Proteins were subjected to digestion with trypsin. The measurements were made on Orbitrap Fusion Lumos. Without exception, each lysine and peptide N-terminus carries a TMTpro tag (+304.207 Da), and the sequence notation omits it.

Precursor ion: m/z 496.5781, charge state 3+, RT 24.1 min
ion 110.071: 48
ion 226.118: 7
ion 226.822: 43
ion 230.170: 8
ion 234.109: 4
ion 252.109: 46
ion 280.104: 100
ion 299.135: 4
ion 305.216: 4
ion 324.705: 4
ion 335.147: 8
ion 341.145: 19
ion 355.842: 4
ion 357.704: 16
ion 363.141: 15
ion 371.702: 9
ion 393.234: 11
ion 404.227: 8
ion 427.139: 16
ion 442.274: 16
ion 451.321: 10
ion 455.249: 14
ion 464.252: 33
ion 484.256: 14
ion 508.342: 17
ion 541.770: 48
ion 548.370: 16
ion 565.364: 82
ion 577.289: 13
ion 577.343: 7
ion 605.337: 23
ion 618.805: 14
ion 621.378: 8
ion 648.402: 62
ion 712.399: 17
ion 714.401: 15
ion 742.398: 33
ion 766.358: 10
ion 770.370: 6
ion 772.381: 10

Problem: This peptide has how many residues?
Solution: The peptide has 10 residues.

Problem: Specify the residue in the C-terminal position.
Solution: N, that is, asparagine.

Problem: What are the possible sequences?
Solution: HYHPQDATTN (99%)

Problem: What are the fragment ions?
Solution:
234.109 → y2
442.274 → b1
605.337 → b2
742.398 → b3
371.702 → b3++
484.256 → b5++
541.770 → b6++
577.289 → b7++
618.805 → b8-H2O++
577.343 → a2
714.401 → a3
341.145 → int PQD
110.071 → imm. H
305.216 → tag ion

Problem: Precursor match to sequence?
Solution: The theoretical value, m/z 496.5781, yields a relative error of -0.1 ppm.

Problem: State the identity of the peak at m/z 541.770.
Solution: m/z 541.770 corresponds to b6++, i.e. the first 6 residues (HYHPQD), charge 2+.